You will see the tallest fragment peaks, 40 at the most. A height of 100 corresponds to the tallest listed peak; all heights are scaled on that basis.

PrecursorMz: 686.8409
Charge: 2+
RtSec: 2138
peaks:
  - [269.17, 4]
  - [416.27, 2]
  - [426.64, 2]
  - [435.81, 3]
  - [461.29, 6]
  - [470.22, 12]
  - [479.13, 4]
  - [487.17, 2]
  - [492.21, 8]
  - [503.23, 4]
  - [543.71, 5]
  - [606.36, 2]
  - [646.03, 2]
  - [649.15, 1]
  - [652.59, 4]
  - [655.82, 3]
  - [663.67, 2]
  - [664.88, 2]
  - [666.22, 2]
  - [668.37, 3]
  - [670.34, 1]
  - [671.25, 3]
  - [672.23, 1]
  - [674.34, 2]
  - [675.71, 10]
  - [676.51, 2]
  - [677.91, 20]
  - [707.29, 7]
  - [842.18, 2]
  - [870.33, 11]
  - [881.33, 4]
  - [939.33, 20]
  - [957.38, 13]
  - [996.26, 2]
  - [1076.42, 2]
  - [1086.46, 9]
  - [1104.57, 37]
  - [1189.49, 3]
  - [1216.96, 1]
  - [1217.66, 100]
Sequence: [TMT6plex]-FDNTYSFIH, 0.99
Modifications: a TMT 6/10/11-plex tag on the N-terminus | Molecular formula: C62[13C]4H90N13[15N]O18 | Mass error: +0.8 ppm | Neutral mass: 1371.667 Da | Stretches of unproven order: F1-D2, N3-T4
Peak annotations:
y2 269.17
y3 416.27
b2 492.21
y4 503.23
y5 666.22
prec-H2O++ 677.91
b4 707.29
b5 870.33
y7 881.33
b6-H2O 939.33
b6 957.38
b7-H2O 1086.46
b7 1104.57
a8 1189.49
b8 1217.66

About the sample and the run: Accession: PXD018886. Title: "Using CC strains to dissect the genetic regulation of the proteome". Sampled organism(s): Mus musculus. Experimental condition: material: liver; strain: Collaborative Cross inbred strains (mixed); mixed: 10 Collaborative Cross mice of both sexes plus pooled reference channel. The protease used was trypsin. Instrument = Orbitrap Fusion Lumos; fragmentation = CID. The fragment scans are low resolution (about ±0.5 m/z).